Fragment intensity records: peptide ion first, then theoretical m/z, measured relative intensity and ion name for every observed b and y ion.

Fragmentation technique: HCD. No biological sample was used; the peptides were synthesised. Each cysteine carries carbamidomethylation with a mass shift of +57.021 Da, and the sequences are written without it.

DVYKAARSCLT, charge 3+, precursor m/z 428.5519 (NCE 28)
- 120.066=760 (y1)
- 215.103=290 (b2)
- 233.150=20 (y2)
- 378.166=60 (b3)
- 402.722=30 (b7²⁺)
- 446.238=40 (b8²⁺)
- 453.745=40 (y8²⁺)
- 526.253=1000 (b9²⁺)
- 535.277=200 (y9²⁺)
- 577.298=20 (b5)
- 582.795=150 (b10²⁺)
- 707.350=10 (y6)
- 778.388=90 (y7)
- 1051.499=30 (b9)

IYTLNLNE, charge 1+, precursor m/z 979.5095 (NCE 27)
- 262.103=560 (y2)
- 277.155=390 (b2)
- 375.187=220 (y3)
- 378.202=1000 (b3)
- 489.230=460 (y4)
- 491.286=200 (b4)
- 602.314=180 (y5)
- 605.329=740 (b5)
- 703.362=280 (y6)
- 718.413=800 (b6)

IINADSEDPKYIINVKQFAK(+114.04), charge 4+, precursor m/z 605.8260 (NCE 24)
- 227.175=1000 (b2)
- 261.156=560 (y1)
- 332.193=160 (y2)
- 341.218=170 (b3)
- 412.255=50 (b4)
- 417.745=20 (y6²⁺)
- 474.767=40 (y7²⁺)
- 479.261=40 (y3)
- 521.640=190 (y12³⁺)
- 527.282=40 (b5)
- 531.309=50 (y8²⁺)
- 607.320=110 (y4)
- 623.801=50 (b11²⁺)
- 632.007=30 (y15³⁺)
- 669.382=30 (y10²⁺)
- 670.349=80 (y16³⁺)
- 680.343=20 (b12²⁺)
- 694.029=410 (y17³⁺)
- 732.043=590 (y18³⁺)
- 735.415=150 (y5)
- 769.737=170 (y19³⁺)
- 781.956=190 (y12²⁺)
- 834.483=60 (y6)
- 839.470=30 (y13²⁺)
- 858.384=100 (b8)
- 903.991=30 (y14²⁺)
- 947.507=90 (y15²⁺)
- 948.526=340 (y7)
- 1005.021=160 (y16²⁺)
- 1040.539=70 (y17²⁺)
- 1061.610=50 (y8)
- 1097.561=20 (y18²⁺)
- 1246.595=40 (b11)

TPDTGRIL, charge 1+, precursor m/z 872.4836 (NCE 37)
- 199.108=40 (b2)
- 314.135=120 (b3)
- 458.309=90 (y4)
- 559.356=1000 (y5)
- 628.305=140 (b6)
- 674.383=120 (y6)
- 771.436=50 (y7)

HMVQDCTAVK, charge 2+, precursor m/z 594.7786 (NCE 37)
- 147.113=460 (y1)
- 246.181=260 (y2)
- 269.107=1000 (b2)
- 306.134=120 (b5²⁺)
- 317.218=130 (y3)
- 368.175=240 (b3)
- 418.266=130 (y4)
- 496.234=210 (b4)
- 578.297=210 (y5)
- 611.261=280 (b5)
- 693.324=150 (y6)
- 771.291=140 (b6)
- 821.382=170 (y7)
- 872.339=150 (b7)
- 920.451=480 (y8)
- 943.376=200 (b8)
- 1042.444=30 (b9)
- 1051.491=310 (y9)

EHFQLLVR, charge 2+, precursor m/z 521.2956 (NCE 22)
- 175.119=160 (y1)
- 267.109=640 (b2)
- 274.187=130 (y2)
- 387.271=200 (y3)
- 414.177=170 (b3)
- 456.774=360 (y7²⁺)
- 500.355=210 (y4)
- 542.236=50 (b4)
- 628.414=360 (y5)
- 655.320=50 (b5)
- 768.404=30 (b6)
- 775.482=1000 (y6)
- 867.472=50 (b7)

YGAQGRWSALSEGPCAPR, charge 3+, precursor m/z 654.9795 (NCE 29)
- 175.119=60 (y1)
- 221.092=230 (b2)
- 272.172=120 (y2)
- 292.129=60 (b3)
- 300.650=300 (y5²⁺)
- 329.160=180 (y6²⁺)
- 343.209=130 (y3)
- 410.198=20 (b7²⁺)
- 420.188=40 (b4)
- 437.198=30 (y8²⁺)
- 453.714=70 (b8²⁺)
- 489.233=150 (b9²⁺)
- 503.239=150 (y4)
- 545.775=70 (b10²⁺)
- 589.291=90 (b11²⁺)
- 600.292=560 (y5)
- 633.310=110 (b6)
- 653.812=30 (b12²⁺)
- 657.314=1000 (y6)
- 682.323=30 (b13²⁺)
- 743.865=30 (y13²⁺)
- 772.375=370 (y14²⁺)
- 786.356=370 (y7)
- 819.390=40 (b7)
- 836.405=280 (y15²⁺)
- 871.923=260 (y16²⁺)
- 873.388=750 (y8)
- 900.434=540 (y17²⁺)
- 906.422=80 (b8)
- 977.459=430 (b9)
- 986.472=120 (y9)
- 1057.510=30 (y10)
- 1090.543=190 (b10)
- 1144.542=40 (y11)
- 1177.575=60 (b11)
- 1306.617=90 (b12)
- 1363.639=60 (b13)